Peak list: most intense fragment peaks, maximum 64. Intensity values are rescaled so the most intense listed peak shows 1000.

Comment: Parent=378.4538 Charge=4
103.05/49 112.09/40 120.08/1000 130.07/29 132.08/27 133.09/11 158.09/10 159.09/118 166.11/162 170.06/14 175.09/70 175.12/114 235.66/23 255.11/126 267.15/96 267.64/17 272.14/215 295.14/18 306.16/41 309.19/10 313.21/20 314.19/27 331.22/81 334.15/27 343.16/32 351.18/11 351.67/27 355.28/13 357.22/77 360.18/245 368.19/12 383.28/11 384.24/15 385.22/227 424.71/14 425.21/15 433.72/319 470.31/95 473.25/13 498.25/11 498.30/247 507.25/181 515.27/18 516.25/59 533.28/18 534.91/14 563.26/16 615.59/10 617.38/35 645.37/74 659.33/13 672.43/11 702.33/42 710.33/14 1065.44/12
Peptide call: DRLLFFWSDRR (confidence 99%)
Chemical formula: C70H103N21O17; Precursor error: +1.3 ppm; Intensity explained: 90%; Observed mass: 1509.786 Da; Residues the ladder does not order: D1-R2, S8-D9
Identified fragments: 175.12 (y1), 331.22 (y2), 166.11 (y2(2+)), 533.28 (y4), 267.15 (y4(2+)), 360.18 (y5(2+)), 433.72 (y6(2+)), 507.25 (y7(2+)), 272.14 (b2), 385.22 (b3), 498.30 (b4), 645.37 (b5), 158.09 (y1-NH3), 313.21 (y2-H2O), 314.19 (y2-NH3), 515.27 (y4-H2O), 516.25 (y4-NH3), 702.33 (y5-NH3), 351.18 (y5-H2O(2+)), 351.67 (y5-NH3(2+)), 424.71 (y6-H2O(2+)), 498.25 (y7-H2O(2+)), 255.11 (b2-NH3), 368.19 (b3-NH3), 357.22 (a3), 470.31 (a4), 617.38 (a5), 295.14 (internal FF), 306.16 (internal FW-CO), 334.15 (internal FW), 383.28 (internal RLL), 112.09 (imm R-NH3), 120.08 (imm F), 159.09 (imm W), 425.21 (y6-H2O(2+) iso1)

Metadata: Biological source: Homo sapiens. Sample conditions: strain: HEK293T; medium: DMEM with 10% fetal calf serum and 2 mM glutamine; method: Q Exactive, HCD, label-free. Fragmentation = HCD.